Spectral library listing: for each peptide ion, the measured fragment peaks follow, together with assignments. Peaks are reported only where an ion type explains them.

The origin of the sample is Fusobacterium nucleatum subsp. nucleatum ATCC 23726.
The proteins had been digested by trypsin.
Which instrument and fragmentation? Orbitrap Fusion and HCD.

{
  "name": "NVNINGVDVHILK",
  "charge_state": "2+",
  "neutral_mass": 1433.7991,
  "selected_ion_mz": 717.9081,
  "peaks": [[129.102, 40, "y1-H2O"], [130.086, 11, "y1-NH3"], [147.113, 23, "y1"], [186.124, 100, "a2"], [187.108, 12, "int VD-CO"], [197.092, 10, "b2-NH3"], [200.140, 37, "int NI-CO"], [214.119, 75, "b2"], [215.103, 7, "int VD"], [223.156, 8, "int HI-CO"], [228.135, 13, "int NI"], [251.151, 17, "int HI"], [260.197, 12, "y2"], [311.136, 10, "b3-NH3"], [328.162, 45, "b3"], [350.219, 7, "int VHI"], [352.162, 12, "int DVH"], [373.282, 7, "y3"], [386.169, 7, "int NGVD"], [465.247, 10, "int DVHI"], [510.341, 29, "y4"], [594.301, 7, "b6-H2O"], [609.409, 18, "y5"], [724.437, 18, "y6"], [880.527, 19, "y8"], [994.570, 40, "y9"], [1107.654, 10, "y10"], [1204.674, 7, "y11-NH3"], [1221.696, 14, "y11"]]
}
Chance of being right: 0.99

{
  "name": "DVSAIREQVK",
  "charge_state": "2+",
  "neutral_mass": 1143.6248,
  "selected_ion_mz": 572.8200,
  "peaks": [[129.102, 13, "y1-H2O"], [130.086, 11, "y1-NH3"], [147.113, 21, "y1"], [187.108, 100, "a2"], [215.103, 22, "b2"], [228.135, 3, "int QV"], [246.182, 6, "y2"], [284.125, 6, "b3-H2O"], [302.135, 6, "b3"], [355.162, 6, "b4-H2O"], [422.257, 4, "y7 2+"], [465.773, 16, "y8 2+"], [515.307, 8, "y9 2+"], [642.359, 6, "b6"], [659.386, 9, "y5"], [743.407, 3, "a7"], [755.442, 3, "y6-NH3"], [771.402, 6, "b7"], [772.469, 11, "y6"], [843.506, 15, "y7"], [871.466, 7, "a8"], [899.460, 20, "b8"], [912.527, 4, "y8-H2O"], [913.514, 12, "y8-NH3"], [930.538, 62, "y8"], [970.533, 14, "a9"], [998.528, 7, "b9"]]
}
Chance of being right: 0.99

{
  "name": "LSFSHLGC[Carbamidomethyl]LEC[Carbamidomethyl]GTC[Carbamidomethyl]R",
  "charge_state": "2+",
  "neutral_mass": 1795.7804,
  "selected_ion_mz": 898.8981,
  "peaks": [[158.093, 4, "y1-NH3"], [171.113, 4, "int LG"], [175.119, 20, "y1"], [197.104, 4, "int SH-CO"], [201.124, 7, "b2"], [223.156, 7, "int HL-CO"], [225.099, 13, "int SH"], [235.108, 5, "int SF"], [251.151, 10, "int HL"], [318.124, 4, "y2-NH3"], [330.182, 5, "b3-H2O"], [338.183, 6, "int SHL"], [372.168, 5, "int FSH"], [435.225, 4, "b4"], [459.200, 5, "int SFSH"], [493.220, 6, "y4"], [544.290, 21, "a5"], [554.274, 12, "b5-H2O"], [572.285, 17, "b5"], [636.226, 4, "y5-NH3"], [653.252, 16, "y5"], [657.374, 8, "a6"], [681.792, 13, "y11 2+"], [685.369, 8, "b6"], [725.308, 6, "y12 2+"], [782.295, 12, "y6"], [842.358, 3, "y14 2+"], [895.379, 10, "y7"], [902.420, 3, "b8"], [1055.409, 14, "y8"], [1095.407, 4, "y9-NH3"], [1112.431, 100, "y9"], [1225.516, 56, "y10"], [1362.574, 12, "y11"], [1449.608, 7, "y12"]]
}
Chance of being right: 0.99

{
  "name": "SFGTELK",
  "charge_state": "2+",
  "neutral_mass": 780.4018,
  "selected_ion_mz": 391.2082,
  "peaks": [[86.097, 31, "L/I immonium"], [101.107, 3, "K immonium"], [102.055, 47, "E immonium"], [120.081, 34, "F immonium"], [129.102, 69, "y1-H2O"], [130.086, 53, "y1-NH3"], [147.113, 100, "y1"], [207.113, 68, "a2"], [235.108, 2, "b2"], [242.187, 15, "y2-H2O"], [243.171, 4, "y2-NH3"], [260.197, 81, "y2"], [270.109, 21, "int GTE-H2O"], [288.120, 9, "int GTE"], [371.230, 5, "y3-H2O"], [490.288, 2, "y4"], [529.299, 3, "y5-H2O"], [547.310, 11, "y5"]]
}
Chance of being right: 0.95